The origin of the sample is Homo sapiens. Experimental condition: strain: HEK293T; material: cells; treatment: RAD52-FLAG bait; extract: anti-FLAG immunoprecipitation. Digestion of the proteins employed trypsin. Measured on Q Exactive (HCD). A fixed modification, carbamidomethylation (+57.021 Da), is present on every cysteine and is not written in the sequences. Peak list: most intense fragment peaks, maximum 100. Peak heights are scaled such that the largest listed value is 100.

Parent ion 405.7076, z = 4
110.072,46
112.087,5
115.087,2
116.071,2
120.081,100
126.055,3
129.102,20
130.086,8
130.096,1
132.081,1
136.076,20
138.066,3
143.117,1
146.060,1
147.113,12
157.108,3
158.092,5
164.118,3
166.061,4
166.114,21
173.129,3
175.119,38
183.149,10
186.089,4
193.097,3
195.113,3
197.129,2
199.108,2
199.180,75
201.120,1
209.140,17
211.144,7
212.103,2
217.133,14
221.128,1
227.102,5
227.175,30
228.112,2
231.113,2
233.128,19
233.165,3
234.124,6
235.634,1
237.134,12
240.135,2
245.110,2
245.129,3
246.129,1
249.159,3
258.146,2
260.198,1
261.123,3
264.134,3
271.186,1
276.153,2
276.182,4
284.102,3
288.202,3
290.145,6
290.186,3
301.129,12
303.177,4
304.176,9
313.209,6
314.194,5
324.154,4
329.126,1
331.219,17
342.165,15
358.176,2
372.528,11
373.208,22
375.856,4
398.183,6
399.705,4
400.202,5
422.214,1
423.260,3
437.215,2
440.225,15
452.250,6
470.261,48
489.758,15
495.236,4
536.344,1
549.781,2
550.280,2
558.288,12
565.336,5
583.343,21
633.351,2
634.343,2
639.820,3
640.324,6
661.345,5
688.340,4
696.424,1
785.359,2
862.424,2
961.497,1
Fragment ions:
- 175.119: y1 +R
- 331.219: y2 +R
- 166.114: y2²⁺
- 440.225: y7²⁺
- 489.758: y8²⁺ +V
- 558.288: y9²⁺ +H
- 372.528: y9³⁺
- 639.820: y10²⁺ +Y
- 688.340: y11²⁺ +P
- 245.129: b2 +FP
- 399.705: b7²⁺
- 157.108: y1-H2O
- 158.092: y1-NH3
- 313.209: y2-H2O
- 314.194: y2-NH3
- 862.424: y7-NH3
- 549.781: y9-NH3²⁺
- 217.133: a2
- 358.176: int. PPY
- 398.183: int. PYH
- 422.214: int. HVGQ
- 495.236: int. PPYH
- 110.072: H immonium
- 112.087: R-NH3 immonium
- 120.081: F immonium
- 136.076: Y immonium
- 550.280: y9-NH3²⁺ isotope
Assignment: FPPYHVGQTFDRR [99%]
Chemical formula: C75H106N22O19
Share of listed intensity explained: 43%
Cleavages seen: 8 of 12
From protein: Y-box-binding protein 3 (YBX3, P16989)
Position in protein: 237-249
Organism: Homo sapiens